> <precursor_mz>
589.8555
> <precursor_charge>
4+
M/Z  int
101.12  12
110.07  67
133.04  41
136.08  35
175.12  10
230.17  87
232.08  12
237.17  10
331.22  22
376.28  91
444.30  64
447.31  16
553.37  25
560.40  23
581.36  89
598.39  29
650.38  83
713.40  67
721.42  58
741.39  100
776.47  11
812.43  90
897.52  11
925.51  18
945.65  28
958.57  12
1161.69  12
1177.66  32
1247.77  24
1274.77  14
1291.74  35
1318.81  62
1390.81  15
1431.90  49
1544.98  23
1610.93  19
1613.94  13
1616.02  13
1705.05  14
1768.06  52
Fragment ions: 376.28 = y1 +K[TMT6plex]; 447.31 = y2 +A; 560.40 = y3 +L; 776.47 = y5 +TD; 1247.77 = y7 +NK[TMT6plex]; 1318.81 = y8 +A; 1431.90 = y9 +L; 1544.98 = y10 +L; 1616.02 = y11 +A; 331.22 = b1 +[TMT6plex]-T; 444.30 = b2 +L; 581.36 = b3 +H; 741.39 = b4 +C[Carbamidomethyl]; 812.43 = b5 +A; 925.51 = b6 +L; 553.37 = a3; 713.40 = a4; 897.52 = a6; 232.08 = C[Carbamidomethyl]A internal; 110.07 = imm(H); 133.04 = imm(C(cam)); 230.17 = cleaved tag
Assignment: [TMT6plex]-TLHC[Carbamidomethyl]ALLANK[TMT6plex]TDLAK[TMT6plex]
Estimated confidence: near certain
Modified residues: a TMT 6/10/11-plex tag on the N-terminus, carbamidomethylation on C4, a TMT 6/10/11-plex tag on K10 and a TMT 6/10/11-plex tag on K15
Chemical formula: C96[13C]12H185N24[15N]3O28S
Precursor mass error: +0.5 ppm
Protein: Leucine-rich PPR motif-containing protein, mitochondrial (LRPPRC, P42704)
Location: 410-424
Species: Homo sapiens
Neutral mass: 2355.393 Da
Specificity: one end was not made by the enzyme
Residues the ladder does not order: N9-K10, T11-D12

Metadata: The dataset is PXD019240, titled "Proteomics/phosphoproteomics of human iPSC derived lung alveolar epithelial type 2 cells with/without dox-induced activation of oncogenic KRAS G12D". The sample under study is from Homo sapiens. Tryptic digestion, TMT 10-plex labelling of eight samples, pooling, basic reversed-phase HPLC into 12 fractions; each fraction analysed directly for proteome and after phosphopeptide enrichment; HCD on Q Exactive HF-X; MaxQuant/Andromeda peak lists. The sample: strain: iPSC line with NKX2-1 GFP and SFTPC tdTomato reporters; material: iPSC-derived alveolar epithelial type 2 cells; genotype: doxycycline-inducible KRAS G12D in AAVS1; extract: whole proteome; tmt mix: doxycycline vs vehicle. Protein cleavage by trypsin. Acquisition instrument: Q Exactive HF-X. Fragment peaks have been charge-reduced to 1+ wherever their charge could be determined.